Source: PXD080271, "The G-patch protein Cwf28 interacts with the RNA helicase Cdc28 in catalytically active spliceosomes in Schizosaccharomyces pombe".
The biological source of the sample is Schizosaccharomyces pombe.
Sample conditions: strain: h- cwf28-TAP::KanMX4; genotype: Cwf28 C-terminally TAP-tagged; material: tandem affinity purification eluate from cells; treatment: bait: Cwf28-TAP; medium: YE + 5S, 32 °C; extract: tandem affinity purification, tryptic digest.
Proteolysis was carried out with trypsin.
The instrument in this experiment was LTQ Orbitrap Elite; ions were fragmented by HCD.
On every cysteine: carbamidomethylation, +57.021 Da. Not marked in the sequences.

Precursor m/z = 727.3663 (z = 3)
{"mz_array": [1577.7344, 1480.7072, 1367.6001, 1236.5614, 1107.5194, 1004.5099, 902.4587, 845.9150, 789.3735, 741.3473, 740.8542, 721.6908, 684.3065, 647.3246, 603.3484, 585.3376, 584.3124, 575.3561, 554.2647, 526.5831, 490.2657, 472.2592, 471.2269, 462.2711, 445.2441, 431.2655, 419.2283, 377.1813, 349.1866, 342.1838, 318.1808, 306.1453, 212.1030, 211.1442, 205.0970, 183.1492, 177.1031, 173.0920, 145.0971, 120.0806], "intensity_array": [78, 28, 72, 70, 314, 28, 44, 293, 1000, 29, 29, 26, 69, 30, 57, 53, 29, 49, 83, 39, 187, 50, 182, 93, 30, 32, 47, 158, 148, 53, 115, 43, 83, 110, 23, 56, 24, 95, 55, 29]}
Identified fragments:
647.3246,y5
1107.5194,y9
554.2647,y9²⁺
1236.5614,y10 +E
1367.6001,y11 +M
684.3065,y11²⁺
740.8542,y12²⁺ +L
1577.7344,y13 +P
789.3735,y13²⁺
845.9150,y14²⁺ +I
902.4587,y15²⁺ +I
1004.5099,y17²⁺ +GF
173.0920,b2 +AT
377.1813,b4 +GF
490.2657,b5 +I
603.3484,b6 +I
212.1030,b3-H2O
472.2592,b5-H2O
585.3376,b6-H2O
145.0971,a2
349.1866,a4
462.2711,a5
575.3561,a6
721.6908,p-NH3³⁺
177.1031,int(GF-CO)
183.1492,int(IP-CO)
205.0970,int(GF)
211.1442,int(IP)
306.1453,int(TGF)
318.1808,int(GFI)
342.1838,int(PLM)
419.2283,int(TGFI)
431.2655,int(GFII)
471.2269,int(PLME)
120.0806,immonium F
Proposed peptide: ATGFIIPLMEPEYASHFTR
Confidence: confident
Precursor error: -0.1 ppm | Share of listed intensity explained: 96% | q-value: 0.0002 | Protein: U2 snRNP component prp10 (prp10, Q10178) | Residues: 650-668 | Organism: Schizosaccharomyces pombe | Neutral mass: 2179.077 Da